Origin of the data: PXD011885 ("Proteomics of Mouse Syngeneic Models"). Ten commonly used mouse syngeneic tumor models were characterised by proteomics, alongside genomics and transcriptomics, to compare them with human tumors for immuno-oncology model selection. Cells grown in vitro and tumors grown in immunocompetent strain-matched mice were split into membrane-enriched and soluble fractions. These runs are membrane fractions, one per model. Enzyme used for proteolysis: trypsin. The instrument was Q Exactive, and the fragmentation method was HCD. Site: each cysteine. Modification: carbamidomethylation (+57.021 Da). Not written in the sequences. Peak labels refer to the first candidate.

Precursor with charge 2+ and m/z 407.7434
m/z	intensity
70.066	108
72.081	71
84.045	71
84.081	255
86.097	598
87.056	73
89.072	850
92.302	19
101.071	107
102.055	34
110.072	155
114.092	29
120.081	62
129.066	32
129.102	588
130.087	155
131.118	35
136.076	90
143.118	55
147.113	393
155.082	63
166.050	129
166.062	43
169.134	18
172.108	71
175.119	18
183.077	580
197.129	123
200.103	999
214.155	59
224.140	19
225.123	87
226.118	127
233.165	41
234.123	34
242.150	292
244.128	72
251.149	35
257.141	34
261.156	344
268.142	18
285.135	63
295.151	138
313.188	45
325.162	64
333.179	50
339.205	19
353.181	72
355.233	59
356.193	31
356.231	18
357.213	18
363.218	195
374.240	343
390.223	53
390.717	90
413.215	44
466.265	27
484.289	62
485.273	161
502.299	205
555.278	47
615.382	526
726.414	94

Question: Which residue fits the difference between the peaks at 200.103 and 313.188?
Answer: It works out to 113.085, which fits leucine or isoleucine (L/I) (residue mass 113.084).

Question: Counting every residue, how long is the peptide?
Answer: Peptide length = 7 residues.

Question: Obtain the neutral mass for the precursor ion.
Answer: Applying (m/z − 1.00728) × 2 yields 813.472 Da.

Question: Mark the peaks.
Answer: 84.05 (imm(Q-NH3)), 84.08 (imm(K-NH3)), 86.10 (imm(L/I)), 87.06 (imm(N)), 101.07 (imm(Q)), 129.10 (y1-H2O), 130.09 (y1-NH3), 147.11 (y1), 172.11 (a2), 183.08 (b2-NH3), 200.10 (b2), 214.16 (int QI-CO), 242.15 (int QI), 244.13 (y2-NH3), 261.16 (y2), 313.19 (b3), 355.23 (int IQL), 356.19 (int QLN), 356.23 (y3-H2O), 357.21 (y3-NH3), 374.24 (y3), 484.29 (y4-H2O), 485.27 (y4-NH3), 502.30 (y4), 615.38 (y5), 726.41 (y6-NH3)

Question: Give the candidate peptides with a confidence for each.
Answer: AQIQLNK (confidence 0.99)